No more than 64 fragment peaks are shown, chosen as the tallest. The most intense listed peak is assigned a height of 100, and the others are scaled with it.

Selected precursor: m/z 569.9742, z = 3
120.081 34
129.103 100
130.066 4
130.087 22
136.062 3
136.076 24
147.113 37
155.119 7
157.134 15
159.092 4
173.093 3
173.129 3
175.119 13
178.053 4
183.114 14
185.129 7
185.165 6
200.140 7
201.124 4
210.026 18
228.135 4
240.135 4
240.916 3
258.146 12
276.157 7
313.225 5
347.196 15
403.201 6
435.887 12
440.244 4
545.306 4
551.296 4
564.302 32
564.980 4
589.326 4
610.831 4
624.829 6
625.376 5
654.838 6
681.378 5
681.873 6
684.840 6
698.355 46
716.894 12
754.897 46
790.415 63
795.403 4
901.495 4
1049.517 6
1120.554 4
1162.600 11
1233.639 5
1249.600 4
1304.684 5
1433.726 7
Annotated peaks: 129.10 y1-H2O, 790.42 y14++, 754.90 y13++, 698.36 y12++, 147.11 y1, 120.08 imm(F), 564.30 precursor-NH3+++, 130.09 y1-NH3, 347.20 y3, 157.13 AI-CO internal, 183.11 b2-NH3, 258.15 y2-H2O, 716.89 b13++, 200.14 b2, 185.13 AI internal, 276.16 y2, 654.84 y11++, 624.83 b11++, 403.20 AISM internal, 681.87 b12++ isotope, 681.38 b12++, 313.23 b3, 201.12 IS internal, 130.07 y2-NH3++, 589.33 y10++, 551.30 b10++, 173.13 IS-CO internal
Candidates:
* KAISMAIDRDFIAEK, 0.99
PTMs: none
Molecular formula: C75H126N20O23S
Calculated mass: 1706.9025 Da
Bonds covered: 10 of 14
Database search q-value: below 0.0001
Stretches of unproven order: A6-D10

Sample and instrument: Digestion enzyme: trypsin. Instrument = Q Exactive.